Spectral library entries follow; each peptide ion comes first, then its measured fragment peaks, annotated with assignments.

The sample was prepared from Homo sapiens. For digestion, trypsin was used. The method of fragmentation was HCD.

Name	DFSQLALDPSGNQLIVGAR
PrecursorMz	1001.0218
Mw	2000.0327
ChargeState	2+
Peak m/z	I(rel)	Annotation
101.07	64	Imm-Q
102.06	32
120.08	103	Imm-F
129.10	91
136.08	61
147.11	30
169.10	27
169.13	30
175.12	96	y1
185.13	35	int LA
190.05	71
198.09	29	int SQ-H2O
204.09	22
213.09	24	int DP
215.14	24
216.10	109	int SQ
217.08	74
235.11	162	a2
241.08	31
242.15	55	int QL
246.16	27	y2
258.11	22
259.09	70
263.10	194	b2
268.16	33
283.18	28
288.12	24
300.15	25	int ALD
303.18	200	y3
329.18	58	int SQL
343.16	23
349.15	28
350.13	23	b3
363.16	27	int FSQ
367.16	30
370.12	28
383.19	26
402.16	28
402.25	167	y4
413.24	26	int LALD
460.18	131	b4-H2O
478.19	100	b4
484.22	23	int PSGNQ
497.23	32
515.33	67	y5
563.28	25	a5
591.28	201	b5
597.31	23
617.29	31
628.33	31
644.30	83	b6-H2O
645.29	34	b6-NH3
662.31	152	b6
741.42	61
775.40	37	b7
890.42	32	b8
927.53	36	y9
1014.57	22	y10
1019.97	33
1111.62	999	y11
1226.65	374	y12
1339.73	200	y13
1410.77	226	y14
1617.22	22
ID confidence: 99%

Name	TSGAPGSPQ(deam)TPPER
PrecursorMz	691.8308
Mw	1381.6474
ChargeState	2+
Peak m/z	I(rel)	Annotation
155.08	49	int PG
161.09	34	a2
171.08	47	b2-H2O
172.11	10
175.12	41	y1
189.09	74	b2
215.10	15
216.10	33	int SGA
228.08	12
228.10	253	b3-H2O
235.12	11
242.11	149	int PGS
246.11	359	b3
272.12	11
273.12	26
289.12	12
289.15	198	a4
296.12	14
299.13	85	b4-H2O
317.15	232	b4
325.15	10
349.16	11
401.21	15	y3
412.71	36
413.21	81	y7++
414.20	12	b5
447.23	12
447.72	89	y8-H2O++
453.21	14	b6-H2O
456.72	12	y8++
468.21	35	int PGSPQ(deam)
498.27	409	y4
522.23	46
524.26	27
524.76	100	y10-H2O++
530.26	13
533.27	257
533.76	805	y10++
540.24	43	b7-H2O
551.24	34
558.25	41	b7
568.79	10
569.28	53	y11++
599.31	114	y5
674.32	33
682.83	34	p-H2O++
728.35	24	y6
824.42	126
825.41	503	y7
885.38	10
911.46	11
912.44	75	y8
968.48	36
969.46	121	y9
1048.51	26	y10-H2O
1065.53	332
1066.52	999	y10
1067.75	13
1194.58	40	y12
ID confidence: 99%